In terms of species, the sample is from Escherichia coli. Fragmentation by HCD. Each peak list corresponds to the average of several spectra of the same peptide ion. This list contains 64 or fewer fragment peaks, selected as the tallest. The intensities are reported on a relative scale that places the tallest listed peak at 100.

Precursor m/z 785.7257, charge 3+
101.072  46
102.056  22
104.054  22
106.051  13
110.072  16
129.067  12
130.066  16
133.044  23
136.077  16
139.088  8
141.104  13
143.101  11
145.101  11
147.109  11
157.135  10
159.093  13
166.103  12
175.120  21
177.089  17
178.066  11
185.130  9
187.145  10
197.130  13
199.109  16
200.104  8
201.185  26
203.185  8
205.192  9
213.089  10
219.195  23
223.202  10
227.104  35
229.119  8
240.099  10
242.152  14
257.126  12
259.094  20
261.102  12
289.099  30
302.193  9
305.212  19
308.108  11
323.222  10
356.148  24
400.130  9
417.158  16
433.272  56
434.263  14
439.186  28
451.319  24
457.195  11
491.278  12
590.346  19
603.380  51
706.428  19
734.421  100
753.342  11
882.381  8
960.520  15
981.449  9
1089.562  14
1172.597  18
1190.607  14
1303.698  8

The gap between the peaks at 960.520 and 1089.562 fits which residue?
The spacing comes out at 129.042. That corresponds to glutamate (E), residue mass 129.043.

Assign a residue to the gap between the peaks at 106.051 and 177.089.
Taking the difference yields 71.038, in agreement with alanine (A), residue mass 71.037.

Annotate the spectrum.
101.072 = immonium Q, 102.056 = immonium E, 104.054 = immonium M, 106.051 = y1, 133.044 = immonium C(cam), 177.089 = y2, 305.212 = cleaved tag, 356.148 = int. PEE, 417.158 = int. C[Carbamidomethyl]QQ, 433.272 = b1, 457.195 = int. PEET, 603.380 = b3, 706.428 = a4, 734.421 = b4, 960.520 = b6, 1089.562 = b7, 1172.597 = b8-H2O, 1190.607 = b8, 1303.698 = b9

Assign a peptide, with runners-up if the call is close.
[iTRAQ8plex]-QIGMPEETLQAFC[Carbamidomethyl]QQLAS
Probability: 99%

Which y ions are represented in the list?
y1 and y2.

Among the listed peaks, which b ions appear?
b1, b3, b4, b6, b7, b8 and b9.

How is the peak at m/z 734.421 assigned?
The ion at m/z 734.421 is b4, corresponding to the first 4 residues (QIGM), charge 1+.